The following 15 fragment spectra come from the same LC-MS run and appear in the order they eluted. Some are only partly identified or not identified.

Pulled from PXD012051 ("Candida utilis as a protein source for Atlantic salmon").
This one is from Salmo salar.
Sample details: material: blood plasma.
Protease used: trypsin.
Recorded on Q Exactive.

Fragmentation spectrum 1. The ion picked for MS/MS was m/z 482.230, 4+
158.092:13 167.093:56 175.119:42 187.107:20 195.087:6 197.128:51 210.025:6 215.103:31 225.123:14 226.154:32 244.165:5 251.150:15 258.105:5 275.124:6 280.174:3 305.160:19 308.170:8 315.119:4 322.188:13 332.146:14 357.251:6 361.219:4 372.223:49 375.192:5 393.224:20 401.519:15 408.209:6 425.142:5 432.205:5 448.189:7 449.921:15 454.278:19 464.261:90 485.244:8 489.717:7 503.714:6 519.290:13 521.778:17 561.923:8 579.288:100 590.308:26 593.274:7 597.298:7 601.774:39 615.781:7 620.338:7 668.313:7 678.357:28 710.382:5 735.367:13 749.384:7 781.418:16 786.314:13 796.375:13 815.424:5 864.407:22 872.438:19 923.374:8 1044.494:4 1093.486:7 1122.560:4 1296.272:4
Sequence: ELDDHHH(cam)LGHVDAAFR
Match confidence: 0.25
Could also be: ELDDH(cam)HHLGHVDAAFR [0.20]; ELDDHH(cam)HLGHVDAAFR [0.20]
Positional isomers that this scan does not fully resolve.
Assigned peaks for the first candidate: y1-17 (158.092) | GH-28 internal (167.093) | y1 (175.119) | VD-28 internal (187.107) | GH internal (195.087) | VD internal (215.103) | b2-18 (225.123) | HH internal (275.124) | y2-17 (305.160) | H(cam)L internal (308.170) | y2 (322.188) | HH(cam) internal (332.146) | y3 (393.224) | y7^2 (408.209) | y4 (464.261) | y12^3 (485.244) | y14^3 (561.923) | y5 (579.288) | y10^2 (590.308) | y6 (678.357) | y8 (872.438) | b7-18 (923.374) | b9-18 (1093.486)

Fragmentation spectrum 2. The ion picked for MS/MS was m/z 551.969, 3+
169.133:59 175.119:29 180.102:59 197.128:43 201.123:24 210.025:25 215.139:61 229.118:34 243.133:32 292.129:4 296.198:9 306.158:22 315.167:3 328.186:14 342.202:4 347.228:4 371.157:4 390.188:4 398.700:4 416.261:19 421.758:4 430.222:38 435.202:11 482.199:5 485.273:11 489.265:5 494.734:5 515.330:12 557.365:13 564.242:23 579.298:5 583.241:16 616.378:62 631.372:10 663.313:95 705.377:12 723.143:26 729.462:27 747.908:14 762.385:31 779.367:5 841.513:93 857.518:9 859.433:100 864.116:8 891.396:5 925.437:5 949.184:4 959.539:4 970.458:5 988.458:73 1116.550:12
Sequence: HSQETLTQITVLQR
Match confidence: 0.99
Monoisotopic mass: 1652.8846 Da | Species: Salmo salar | Peptide ends: one end was not made by the enzyme | Order taken from the database: H1-E4, L6-T7, L12-Q13
Assigned peaks: y1 (175.119) | b5^2 (292.129) | b7-18^2 (390.188) | y3 (416.261) | b4 (482.199) | y4 (515.330) | b5 (583.241) | y5 (616.378) | y6 (729.462) | b7-18 (779.367) | y7 (857.518) | b8 (925.437)

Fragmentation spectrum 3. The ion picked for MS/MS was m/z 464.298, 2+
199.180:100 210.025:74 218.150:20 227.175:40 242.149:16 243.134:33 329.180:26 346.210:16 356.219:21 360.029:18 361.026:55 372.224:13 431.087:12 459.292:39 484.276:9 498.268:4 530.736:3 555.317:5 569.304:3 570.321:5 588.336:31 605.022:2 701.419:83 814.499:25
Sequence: ILLELQAK
Match confidence: 0.99
Monoisotopic mass: 926.5801 Da | Peptide ends: one end was not made by the enzyme | Order taken from the database: A7-K8
Assigned peaks: a2 (199.180) | y2 (218.150) | b2 (227.175) | LQ internal (242.149) | LE internal (243.134) | y3-17 (329.180) | y3 (346.210) | LLE internal (356.219) | y4 (459.292) | LELQ internal (484.276) | y5-18 (570.321) | y5 (588.336) | y6 (701.419) | y7 (814.499)

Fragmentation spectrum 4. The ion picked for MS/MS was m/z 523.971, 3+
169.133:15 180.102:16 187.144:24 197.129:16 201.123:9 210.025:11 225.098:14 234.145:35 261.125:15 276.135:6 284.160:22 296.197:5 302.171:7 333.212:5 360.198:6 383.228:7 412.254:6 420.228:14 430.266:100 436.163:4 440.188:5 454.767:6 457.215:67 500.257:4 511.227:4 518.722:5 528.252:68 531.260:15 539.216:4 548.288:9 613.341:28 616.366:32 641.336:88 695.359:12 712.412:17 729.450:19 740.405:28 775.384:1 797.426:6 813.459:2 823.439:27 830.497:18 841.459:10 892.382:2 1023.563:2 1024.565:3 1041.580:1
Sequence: RQGN(deam)ALVTLSVPVSK
Match confidence: 0.70
Could also be: RQ(deam)GNALVTLSVPVSK [0.25]
Positional isomers that this scan does not fully resolve.
Assigned peaks for the first candidate: VP-28 internal (169.133) | VP internal (197.129) | VT internal (201.123) | y2 (234.145) | SVP internal (284.160) | VPV internal (296.197) | TLS internal (302.171) | y3 (333.212) | SVPV internal (383.228) | y4-18 (412.254) | y4 (430.266) | b4-17 (440.188) | b4 (457.215) | a5 (500.257) | b5-17 (511.227) | b5 (528.252) | a6 (613.341) | y6 (616.366) | b6 (641.336) | a7 (712.412) | y7 (729.450) | b7 (740.405) | a8 (813.459) | b8-18 (823.439) | y8 (830.497) | b8 (841.459) | b10-18 (1023.563)

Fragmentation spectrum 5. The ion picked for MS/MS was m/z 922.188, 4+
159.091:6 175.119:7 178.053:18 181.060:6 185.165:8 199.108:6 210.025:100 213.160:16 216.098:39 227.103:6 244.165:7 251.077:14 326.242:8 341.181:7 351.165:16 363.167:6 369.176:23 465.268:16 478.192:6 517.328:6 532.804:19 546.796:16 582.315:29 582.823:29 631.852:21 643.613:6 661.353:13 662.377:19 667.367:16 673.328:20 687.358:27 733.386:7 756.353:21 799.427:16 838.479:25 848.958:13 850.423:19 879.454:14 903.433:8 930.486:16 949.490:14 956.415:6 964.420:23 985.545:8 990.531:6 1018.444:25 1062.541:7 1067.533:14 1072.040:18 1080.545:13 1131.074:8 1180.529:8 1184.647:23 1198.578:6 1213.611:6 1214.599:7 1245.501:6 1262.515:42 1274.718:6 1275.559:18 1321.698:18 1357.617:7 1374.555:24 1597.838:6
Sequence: IPEGPDFFDEDYTGN(deam)QYVYLHAQFPSHKLEK
Match confidence: 0.65
Could also be: IPEGPDFFDEDYTGNQ(deam)YVYLHAQFPSHKLEK [0.20]; IPEGPDFFDEDYTGNQYVYLHAQFPSHKLEK selected as M+1 [0.10]
Species: Salmo salar
Assigned peaks for the first candidate: y4 (517.328) | y11^2 (661.353) | b7 (756.353) | y13^2 (799.427) | y7 (838.479) | y14^2 (848.958) | b8 (903.433) | y15^2 (930.486) | y8 (985.545) | b9 (1018.444) | y18-17^2 (1072.040) | y18^2 (1080.545) | y19^2 (1131.074) | b30^3 (1180.529) | y10 (1184.647) | b11 (1262.515) | y11 (1321.698) | y13 (1597.838)

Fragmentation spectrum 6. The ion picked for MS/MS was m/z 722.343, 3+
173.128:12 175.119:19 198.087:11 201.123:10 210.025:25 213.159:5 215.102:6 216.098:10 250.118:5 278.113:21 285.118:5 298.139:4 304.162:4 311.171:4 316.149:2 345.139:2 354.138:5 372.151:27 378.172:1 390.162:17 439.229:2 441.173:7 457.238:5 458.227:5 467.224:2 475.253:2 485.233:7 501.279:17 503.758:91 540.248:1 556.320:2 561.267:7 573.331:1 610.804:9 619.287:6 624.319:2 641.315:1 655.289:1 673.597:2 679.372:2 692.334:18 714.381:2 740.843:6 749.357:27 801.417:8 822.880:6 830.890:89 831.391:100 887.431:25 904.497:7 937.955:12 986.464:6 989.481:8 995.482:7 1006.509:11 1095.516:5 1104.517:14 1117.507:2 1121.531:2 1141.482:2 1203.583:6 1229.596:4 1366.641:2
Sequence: SSNTIYNYVDGMSSALRER selected as M+2
Match confidence: 0.99
Monoisotopic mass: 2162.0062 Da | Order taken from the database: S1-N3, G11-R17
Assigned peaks: y1 (175.119) | NT-18 internal (198.087) | VD internal (215.102) | NT internal (216.098) | YN-28 internal (250.118) | YN internal (278.113) | y2 (304.162) | b4-18 (372.151) | b4 (390.162) | YNY internal (441.173) | b5-18 (485.233) | y9^2 (503.758) | YNYV internal (540.248) | y4-17 (556.320) | y10^2 (561.267) | y11^2 (610.804) | y12^2 (692.334) | y6-17 (714.381) | y13-17^2 (740.843) | y13^2 (749.357) | y7-17 (801.417) | y14^2 (830.890) | y14^2 iso1 (831.391) | y15^2 (887.431) | y16^2 (937.955) | y17-17^2 (986.464) | y9-17 (989.481) | y9 (1006.509) | y10-17 (1104.517) | y10 (1121.531) | y11-17 (1203.583) | y12-17 (1366.641)

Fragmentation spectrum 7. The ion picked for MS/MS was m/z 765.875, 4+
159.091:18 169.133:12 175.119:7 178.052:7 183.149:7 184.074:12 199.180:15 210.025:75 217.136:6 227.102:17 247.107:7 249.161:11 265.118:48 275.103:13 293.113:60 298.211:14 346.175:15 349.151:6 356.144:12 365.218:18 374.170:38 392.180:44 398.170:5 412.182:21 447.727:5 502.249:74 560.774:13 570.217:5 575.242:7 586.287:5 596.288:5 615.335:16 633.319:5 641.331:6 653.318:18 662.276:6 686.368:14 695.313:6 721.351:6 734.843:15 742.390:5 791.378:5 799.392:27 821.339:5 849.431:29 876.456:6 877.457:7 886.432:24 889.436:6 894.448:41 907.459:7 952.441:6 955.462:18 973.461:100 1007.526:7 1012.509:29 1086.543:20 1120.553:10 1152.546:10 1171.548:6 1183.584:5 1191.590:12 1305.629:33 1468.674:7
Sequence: EYVLPSLSIHMQPEANYISSGTFEAFK selected as M+2
Match confidence: 0.40
Could also be: EYVLPSLSIHMQPEAN(deam)YISSGTFEAFK selected as M+1 [0.35]; EYVLPSLSIHMQ(deam)PEANYISSGTFEAFK selected as M+1 [0.10]
The extra dalton could be deamidation or an isotope peak.
Species: Salmo salar
Assigned peaks for the first candidate: a2 (265.118) | b2-18 (275.103) | b2 (293.113) | ANY internal (349.151) | y3 (365.218) | b3-18 (374.170) | b3 (392.180) | PEAN internal (412.182) | PEANY internal (575.242) | y5 (641.331) | y7 (799.392) | y8 (886.432) | y9 (973.461) | y10 (1086.543)

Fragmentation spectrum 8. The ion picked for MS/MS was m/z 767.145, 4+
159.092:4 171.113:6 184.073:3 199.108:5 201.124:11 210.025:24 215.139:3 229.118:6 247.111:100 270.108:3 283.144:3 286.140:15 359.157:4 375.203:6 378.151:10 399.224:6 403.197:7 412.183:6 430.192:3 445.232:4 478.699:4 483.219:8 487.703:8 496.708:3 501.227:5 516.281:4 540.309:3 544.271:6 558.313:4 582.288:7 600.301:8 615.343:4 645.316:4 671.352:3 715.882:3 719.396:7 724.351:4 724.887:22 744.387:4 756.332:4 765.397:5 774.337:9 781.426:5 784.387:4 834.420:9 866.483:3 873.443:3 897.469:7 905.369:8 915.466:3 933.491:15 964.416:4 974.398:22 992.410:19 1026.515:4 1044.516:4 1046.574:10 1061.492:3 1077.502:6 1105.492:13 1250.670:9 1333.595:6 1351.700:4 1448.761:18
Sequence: NSERDATMSILDIGLPTGFIVDTDDLKK selected as M+1
Match confidence: 0.90
Monoisotopic mass: 3063.5434 Da | Species: Salmo salar | Order taken from the database: N1-T7, L11-D12, I13-G14, G18-F19, T23-K28
Assigned peaks: b2-18 (184.073) | DIG internal (286.140) | LDIG internal (399.224) | PTGF internal (403.197) | b9-18^2 (487.703) | b9^2 (496.708) | PTGFI internal (516.281) | y13-18^2 (715.882) | y6 (719.396) | y13^2 (724.887) | b7-18 (756.332) | b7 (774.337) | y14^2 (781.426) | y7 (834.420) | y16^2 (866.483) | b8 (905.369) | y8-18 (915.466) | y8 (933.491) | a9 (964.416) | b9-18 (974.398) | b9 (992.410) | y9 (1046.574) | a10 (1077.502) | b10 (1105.492) | y11 (1250.670) | b12 (1333.595) | y12 (1351.700) | y13 (1448.761)

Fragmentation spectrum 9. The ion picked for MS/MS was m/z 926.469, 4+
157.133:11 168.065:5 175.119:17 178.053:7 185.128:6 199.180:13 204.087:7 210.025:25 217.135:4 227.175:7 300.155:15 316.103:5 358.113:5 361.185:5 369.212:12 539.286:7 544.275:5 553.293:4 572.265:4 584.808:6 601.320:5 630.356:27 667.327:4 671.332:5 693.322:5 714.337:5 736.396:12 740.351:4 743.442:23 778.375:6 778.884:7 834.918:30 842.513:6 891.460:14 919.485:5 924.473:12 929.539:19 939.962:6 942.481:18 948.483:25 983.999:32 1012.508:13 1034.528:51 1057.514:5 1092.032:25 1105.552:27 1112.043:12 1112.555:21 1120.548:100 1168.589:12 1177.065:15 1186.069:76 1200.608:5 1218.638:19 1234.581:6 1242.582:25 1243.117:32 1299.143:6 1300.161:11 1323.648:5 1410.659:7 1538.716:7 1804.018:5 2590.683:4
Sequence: ALDLKEGQSYLLMGDTANLIQSGDRFEYVLGER selected as M+1
Match confidence: 0.99
Monoisotopic mass: 3700.8407 Da | Species: Salmo salar | Order taken from the database: A1-L2, L4-S9, Q21-D24, F26-E27, Y28-L30, G31-E32
Assigned peaks: a2 (157.133) | y1 (175.119) | b2 (185.128) | LL-28 internal (199.180) | LL internal (227.175) | b3 (300.155) | y3 (361.185) | b10-18^2 (544.275) | y9^2 (584.808) | y6 (736.396) | y13^2 (778.375) | y13^2 iso1 (778.884) | y14^2 (834.918) | y15^2 (891.460) | b9-18 (924.473) | y16-17^2 (939.962) | b9 (942.481) | y16^2 (948.483) | y17^2 (983.999) | y8 (1012.508) | y18^2 (1034.528) | y19^2 (1092.032) | b10 (1105.552) | y20-17^2 (1112.043) | y20^2 (1120.548) | y21-18^2 (1177.065) | y21^2 (1186.069) | b11 (1218.638) | y23^2 (1299.143) | y12-17 (1410.659) | y13-17 (1538.716)

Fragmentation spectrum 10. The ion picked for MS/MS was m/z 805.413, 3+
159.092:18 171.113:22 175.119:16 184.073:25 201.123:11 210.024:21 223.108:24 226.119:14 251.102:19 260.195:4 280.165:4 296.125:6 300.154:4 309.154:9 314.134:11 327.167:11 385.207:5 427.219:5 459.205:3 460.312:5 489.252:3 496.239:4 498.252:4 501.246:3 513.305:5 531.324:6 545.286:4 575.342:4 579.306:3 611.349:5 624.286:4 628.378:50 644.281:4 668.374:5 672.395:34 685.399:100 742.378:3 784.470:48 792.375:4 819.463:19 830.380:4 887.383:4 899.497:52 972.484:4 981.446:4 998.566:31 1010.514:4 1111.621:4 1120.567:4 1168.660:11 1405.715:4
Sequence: SYFPQTWM(ox)WGIVDVGPSGLVR selected as M+3
Match confidence: 0.70
Could also be: SYFPQTWMW(ox)GIVDVGPSGLVR selected as M+3 [0.10]; SYFPQTW(ox)MWGIVDVGPSGLVR selected as M+3 [0.05]
Positional isomers that this scan does not fully resolve.
Species: Salmo salar
Assigned peaks for the first candidate: imm(W) (159.092) | GI internal (171.113) | y1 (175.119) | a2 (223.108) | PQ internal (226.119) | b2 (251.102) | PQT-18 internal (309.154) | PQT internal (327.167) | GIVD internal (385.207) | y5 (531.324) | y6-17 (611.349) | y6 (628.378) | y7-17 (668.374) | y7 (685.399) | y8 (784.470) | y9 (899.497) | y10 (998.566) | y12 (1168.660)

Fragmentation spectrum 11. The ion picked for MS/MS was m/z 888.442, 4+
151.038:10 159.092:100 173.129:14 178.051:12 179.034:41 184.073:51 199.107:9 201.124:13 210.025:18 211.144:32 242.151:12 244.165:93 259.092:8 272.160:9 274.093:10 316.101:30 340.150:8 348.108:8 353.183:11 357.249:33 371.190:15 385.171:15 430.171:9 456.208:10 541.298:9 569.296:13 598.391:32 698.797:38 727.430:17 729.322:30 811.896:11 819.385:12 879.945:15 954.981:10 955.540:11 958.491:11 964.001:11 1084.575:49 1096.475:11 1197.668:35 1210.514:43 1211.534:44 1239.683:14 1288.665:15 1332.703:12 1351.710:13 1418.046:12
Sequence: AEGTEKTDTYNWLLC(cam)PTGEALIEEVELQLPK selected as M+3
Match confidence: 0.90
Monoisotopic mass: 3546.7440 Da | Species: Salmo salar | Order taken from the database: A1-Y10, C15-L21, E24-V25, L27-Q28, P30-K31
Assigned peaks: imm(W) (159.092) | PT internal (199.107) | LP internal (211.144) | LQ internal (242.151) | y2 (244.165) | EE internal (259.092) | ELQ-18 internal (353.183) | y3 (357.249) | ELQ internal (371.190) | PTGE internal (385.171) | PTGEA internal (456.208) | y5 (598.391) | b12^2 (698.797) | y6 (727.430) | b14^2 (811.896) | y17-17^2 (954.981) | y8 (955.540) | y9 (1084.575) | b10 (1096.475) | y10 (1197.668) | b11 (1210.514)

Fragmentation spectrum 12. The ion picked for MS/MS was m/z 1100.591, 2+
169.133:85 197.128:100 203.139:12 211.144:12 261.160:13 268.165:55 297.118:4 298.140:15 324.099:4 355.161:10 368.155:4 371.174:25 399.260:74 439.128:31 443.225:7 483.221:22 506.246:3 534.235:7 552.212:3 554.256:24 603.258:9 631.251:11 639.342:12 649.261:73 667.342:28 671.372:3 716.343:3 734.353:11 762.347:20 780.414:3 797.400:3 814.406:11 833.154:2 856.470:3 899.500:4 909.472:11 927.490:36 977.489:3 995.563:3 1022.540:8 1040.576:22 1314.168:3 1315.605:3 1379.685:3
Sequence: FLLPAEGQALPLC(cam)YDIPVAL
Match confidence: 0.90
Monoisotopic mass: 2199.1650 Da | Peptide ends: one end was not made by the enzyme | Order taken from the database: F1-L2, L3-E6, G7-A9, P11-I16, P17-V18, A19-L20
Assigned peaks: y2 (203.139) | b2 (261.160) | PVA internal (268.165) | PAE internal (298.140) | PAEG internal (355.161) | PLC(cam) internal (371.174) | y4 (399.260) | C(cam)YD internal (439.128) | PAEGQ internal (483.221) | PLC(cam)Y internal (534.235) | LC(cam)YD internal (552.212) | PAEGQA internal (554.256) | PLC(cam)YD internal (649.261) | b6 (671.372) | PLC(cam)YDI internal (762.347) | a9 (899.500) | b9 (927.490) | b10 (1040.576)

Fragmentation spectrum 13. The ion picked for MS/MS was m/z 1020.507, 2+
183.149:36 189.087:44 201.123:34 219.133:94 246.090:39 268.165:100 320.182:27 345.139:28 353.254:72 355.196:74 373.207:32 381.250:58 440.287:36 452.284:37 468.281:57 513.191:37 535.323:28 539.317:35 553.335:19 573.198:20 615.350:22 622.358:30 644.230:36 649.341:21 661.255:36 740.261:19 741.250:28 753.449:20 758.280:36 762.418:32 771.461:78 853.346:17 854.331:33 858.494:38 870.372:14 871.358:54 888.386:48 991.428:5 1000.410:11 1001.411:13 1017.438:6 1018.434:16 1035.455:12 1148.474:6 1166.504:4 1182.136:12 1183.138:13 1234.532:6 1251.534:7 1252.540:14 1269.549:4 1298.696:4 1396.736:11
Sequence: ANTENMNIFFSPLGIATSL
Match confidence: 0.90
Monoisotopic mass: 2039.0034 Da | Species: Salmo salar | Peptide ends: one end was not made by the enzyme | Order taken from the database: A1-M6, N7-I8, P12-A16, S18-L19
Assigned peaks: y2-18 (201.123) | y2 (219.133) | PLG internal (268.165) | y3 (320.182) | NTE internal (345.139) | SPLG internal (355.196) | y4-18 (373.207) | PLGI internal (381.250) | PLGIA internal (452.284) | b5-17 (513.191) | PLGIAT internal (553.335) | b6-17 (644.230) | b6 (661.255) | y8-18 (753.449) | b7-17 (758.280) | y8 (771.461) | y9 (858.494) | b8-18 (870.372) | b8-17 (871.358) | b8 (888.386) | b9-18 (1017.438) | b9-17 (1018.434) | b9 (1035.455) | b11-18 (1251.534) | b11-17 (1252.540) | b11 (1269.549)

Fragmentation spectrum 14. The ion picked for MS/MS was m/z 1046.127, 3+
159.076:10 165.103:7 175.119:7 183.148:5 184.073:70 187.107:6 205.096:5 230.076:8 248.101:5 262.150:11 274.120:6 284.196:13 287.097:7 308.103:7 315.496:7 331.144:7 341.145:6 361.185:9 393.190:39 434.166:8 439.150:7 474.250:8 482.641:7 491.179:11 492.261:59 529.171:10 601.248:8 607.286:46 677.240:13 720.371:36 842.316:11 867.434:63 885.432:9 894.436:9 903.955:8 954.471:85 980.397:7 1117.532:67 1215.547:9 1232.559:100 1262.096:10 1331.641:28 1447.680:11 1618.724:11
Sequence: DAMGGNM(ox)SLFC(cam)LGFGNDVDYSFLDVMSR selected as M+2
Match confidence: 0.70
Could also be: DAM(ox)GGNMSLFC(cam)LGFGNDVDYSFLDVMSR selected as M+2 [0.20]
Positional isomers that this scan does not fully resolve.
Species: Salmo salar
Assigned peaks for the first candidate: a2 (159.076) | y1 (175.119) | GF internal (205.096) | ND internal (230.076) | y2 (262.150) | C(cam)L internal (274.120) | GND internal (287.097) | C(cam)LG internal (331.144) | y3 (393.190) | FGND internal (434.166) | y4-18 (474.250) | y4 (492.261) | b6-17 (529.171) | y5 (607.286) | y6 (720.371) | y7 (867.434) | y8 (954.471) | y9 (1117.532) | y10 (1232.559)

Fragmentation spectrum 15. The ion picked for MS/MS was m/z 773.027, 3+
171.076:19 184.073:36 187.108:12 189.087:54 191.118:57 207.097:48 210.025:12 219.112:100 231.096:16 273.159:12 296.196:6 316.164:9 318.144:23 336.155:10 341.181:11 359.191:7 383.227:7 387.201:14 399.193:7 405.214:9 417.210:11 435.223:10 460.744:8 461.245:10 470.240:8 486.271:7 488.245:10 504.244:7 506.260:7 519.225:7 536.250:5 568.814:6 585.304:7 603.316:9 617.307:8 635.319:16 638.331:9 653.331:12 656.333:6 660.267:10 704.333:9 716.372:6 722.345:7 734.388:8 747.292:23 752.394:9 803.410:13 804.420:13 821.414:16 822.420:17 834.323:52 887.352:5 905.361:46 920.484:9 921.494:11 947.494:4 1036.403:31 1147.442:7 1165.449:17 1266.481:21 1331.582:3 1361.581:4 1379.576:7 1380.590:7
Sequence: no confident match